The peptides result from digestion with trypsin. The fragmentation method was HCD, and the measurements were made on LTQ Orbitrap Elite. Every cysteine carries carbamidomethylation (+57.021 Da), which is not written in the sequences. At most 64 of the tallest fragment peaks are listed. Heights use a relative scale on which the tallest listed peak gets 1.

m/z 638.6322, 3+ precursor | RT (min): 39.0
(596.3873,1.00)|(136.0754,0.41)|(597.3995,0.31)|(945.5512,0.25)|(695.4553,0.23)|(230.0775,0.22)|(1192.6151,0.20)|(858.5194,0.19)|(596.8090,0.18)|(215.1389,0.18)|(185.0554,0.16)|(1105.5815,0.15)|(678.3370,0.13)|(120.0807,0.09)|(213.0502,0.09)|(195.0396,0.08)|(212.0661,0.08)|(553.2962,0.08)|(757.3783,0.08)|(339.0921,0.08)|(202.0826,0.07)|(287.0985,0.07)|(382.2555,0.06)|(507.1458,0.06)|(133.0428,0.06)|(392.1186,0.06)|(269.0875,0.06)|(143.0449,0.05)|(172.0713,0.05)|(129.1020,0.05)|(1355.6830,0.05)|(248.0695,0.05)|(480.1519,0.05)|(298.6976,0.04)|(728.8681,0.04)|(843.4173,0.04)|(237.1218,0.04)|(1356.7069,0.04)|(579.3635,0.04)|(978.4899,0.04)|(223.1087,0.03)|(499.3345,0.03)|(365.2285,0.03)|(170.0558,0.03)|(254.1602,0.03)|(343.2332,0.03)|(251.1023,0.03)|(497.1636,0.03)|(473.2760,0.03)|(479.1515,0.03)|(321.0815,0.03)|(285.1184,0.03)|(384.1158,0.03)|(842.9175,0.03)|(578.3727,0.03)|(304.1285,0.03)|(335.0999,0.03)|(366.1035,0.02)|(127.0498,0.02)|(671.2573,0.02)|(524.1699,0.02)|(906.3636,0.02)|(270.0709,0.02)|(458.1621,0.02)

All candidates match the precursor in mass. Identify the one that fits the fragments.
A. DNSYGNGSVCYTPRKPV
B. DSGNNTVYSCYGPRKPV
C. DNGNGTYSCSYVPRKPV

The peptide is DNGNGTYSCSYVPRKPV (C). Matched b and y ions stand at 7 for A, 5 for B and 21 for C.

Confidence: 99%
Annotation: 215.14 y2 | 343.23 y3 | 499.33 y4 | 596.39 y5 | 298.70 y5^2+ | 695.46 y6 | 858.52 y7 | 945.55 y8 | 473.28 y8^2+ | 1105.58 y9 | 553.30 y9^2+ | 1192.62 y10 | 596.81 y10^2+ | 1355.68 y11 | 678.34 y11^2+ | 728.87 y12^2+ | 757.38 y13^2+ | 842.92 y15^2+ | 230.08 b2 | 287.10 b3 | 458.16 b5 | 579.36 y5-NH3 | 212.07 b2-H2O | 213.05 b2-NH3 | 269.09 b3-H2O | 270.07 b3-NH3 | 384.12 b4-NH3 | 202.08 a2 | 172.07 internal-NG | 223.11 internal-YS-CO | 248.07 internal-SC | 251.10 internal-YS | 254.16 internal-PR | 335.10 internal-SCS | 382.26 internal-PRK | 133.04 imm. C(cam) | 136.08 imm. Y | 843.42 y15^2+ iso1